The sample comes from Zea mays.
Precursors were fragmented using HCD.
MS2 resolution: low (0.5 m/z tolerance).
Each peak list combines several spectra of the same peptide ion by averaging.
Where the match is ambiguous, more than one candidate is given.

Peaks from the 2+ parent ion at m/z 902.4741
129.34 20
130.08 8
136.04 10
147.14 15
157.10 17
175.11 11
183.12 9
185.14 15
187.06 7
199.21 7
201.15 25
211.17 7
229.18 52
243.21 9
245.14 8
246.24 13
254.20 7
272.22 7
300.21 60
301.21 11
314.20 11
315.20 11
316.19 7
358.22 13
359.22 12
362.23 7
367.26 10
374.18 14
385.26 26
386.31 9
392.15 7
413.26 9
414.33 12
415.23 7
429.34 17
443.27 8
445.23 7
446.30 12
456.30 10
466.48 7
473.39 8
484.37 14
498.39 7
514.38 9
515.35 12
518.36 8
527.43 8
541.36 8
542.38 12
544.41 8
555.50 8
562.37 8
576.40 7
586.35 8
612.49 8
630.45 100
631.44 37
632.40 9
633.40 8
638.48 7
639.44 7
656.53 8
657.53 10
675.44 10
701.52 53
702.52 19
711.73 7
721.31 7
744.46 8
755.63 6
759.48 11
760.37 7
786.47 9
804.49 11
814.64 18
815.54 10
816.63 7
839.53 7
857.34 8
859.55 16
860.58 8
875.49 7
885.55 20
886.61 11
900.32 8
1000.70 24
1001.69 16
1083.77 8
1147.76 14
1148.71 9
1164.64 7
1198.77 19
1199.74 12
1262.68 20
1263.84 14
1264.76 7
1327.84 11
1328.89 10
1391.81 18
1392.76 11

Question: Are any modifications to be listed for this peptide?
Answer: Yes, report oxidation on M7.

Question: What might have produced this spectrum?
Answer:
1. VEALEDM[Oxidation]VSLAPSSLVK (secure, 99%)

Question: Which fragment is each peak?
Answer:
147.14,y1+
246.24,y2+
446.30,y4+
630.45,y6+
701.52,y7+
814.64,y8+
1000.70,y10+
1147.76,y11+
1262.68,y12+
1391.81,y13+
229.18,b2+
300.21,b3+
413.26,b4+
542.38,b5+
657.53,b6+
804.49,b7+
429.34,y4-NH3+
515.35,y5-H2O+
612.49,y6-H2O+
211.17,b2-H2O+
786.47,b7-H2O+
885.55,b8-H2O+
201.15,a2+
272.22,a3+
385.26,a4+
514.38,a5+
875.49,a8+
631.44,y6+ iso1
702.52,y7+ iso1
815.54,y8+ iso1
886.61,b8-H2O+ iso1
1001.69,y10+ iso1
1148.71,y11+ iso1
1263.84,y12+ iso1
1392.76,y13+ iso1

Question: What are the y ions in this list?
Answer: y1, y2, y4, y6, y7, y8, y10, y11, y12 and y13.

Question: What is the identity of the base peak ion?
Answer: That peak, m/z 630.45, is y6+: the last 6 residues (PSSLVK), charge 1+.